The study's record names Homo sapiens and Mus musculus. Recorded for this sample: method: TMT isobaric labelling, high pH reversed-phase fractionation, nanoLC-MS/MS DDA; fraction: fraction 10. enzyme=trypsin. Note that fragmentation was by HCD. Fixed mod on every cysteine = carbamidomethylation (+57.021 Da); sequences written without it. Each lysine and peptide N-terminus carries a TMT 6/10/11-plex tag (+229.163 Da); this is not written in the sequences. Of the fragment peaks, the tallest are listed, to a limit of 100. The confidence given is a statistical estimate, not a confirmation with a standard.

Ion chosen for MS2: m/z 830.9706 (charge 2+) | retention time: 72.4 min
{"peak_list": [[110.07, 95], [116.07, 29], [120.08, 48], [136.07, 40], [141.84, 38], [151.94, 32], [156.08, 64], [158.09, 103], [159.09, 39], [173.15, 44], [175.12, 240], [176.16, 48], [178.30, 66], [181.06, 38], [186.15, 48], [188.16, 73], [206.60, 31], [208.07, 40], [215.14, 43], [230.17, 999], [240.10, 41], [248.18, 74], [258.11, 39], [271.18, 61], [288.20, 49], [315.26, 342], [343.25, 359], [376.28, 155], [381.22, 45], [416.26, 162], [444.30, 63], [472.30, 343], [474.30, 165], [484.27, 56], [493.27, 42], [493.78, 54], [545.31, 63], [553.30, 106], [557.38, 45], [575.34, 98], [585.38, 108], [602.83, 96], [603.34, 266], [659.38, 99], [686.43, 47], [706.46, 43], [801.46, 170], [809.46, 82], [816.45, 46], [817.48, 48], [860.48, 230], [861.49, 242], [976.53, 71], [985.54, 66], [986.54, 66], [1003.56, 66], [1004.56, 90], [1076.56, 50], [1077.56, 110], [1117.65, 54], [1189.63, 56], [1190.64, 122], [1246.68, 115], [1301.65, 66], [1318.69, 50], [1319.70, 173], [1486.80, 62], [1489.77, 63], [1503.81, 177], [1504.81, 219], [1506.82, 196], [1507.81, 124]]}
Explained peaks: {"y1 +R": 175.12, "y2 +I": 288.20, "y3 +Q": 416.26, "y4 +E": 545.31, "y7 +TTL": 860.48, "y9 +TD": 1076.56, "y10 +L": 1189.63, "y11 +E": 1318.69, "b1 +I": 343.25, "b2 +E": 472.30, "b3 +L": 585.38, "b4 +T": 686.43, "b5 +D": 801.46, "b7 +TT": 1003.56, "b11": 1486.80, "y1-NH3": 158.09, "y2-NH3": 271.18, "y11-NH3": 1301.65, "b7-H2O": 985.54, "a1": 315.26, "a2": 444.30, "a3": 557.38, "tag ion": 230.17, "y7 iso1": 861.49, "b7-H2O iso1": 986.54}
Top hit: IELTDTTLEQIR
Conf.: very strong, 99%
Molecular formula: C69[13C]4H126N17[15N]O25; Error: +1.2 ppm; Intensity explained: 51%; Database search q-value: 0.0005; Source protein: Transmembrane protein 132A (Tmem132a, Q922P8); Residues: 495-506; Organism: Mus musculus; Observed mass: 1659.927 Da; Residues the ladder does not order: none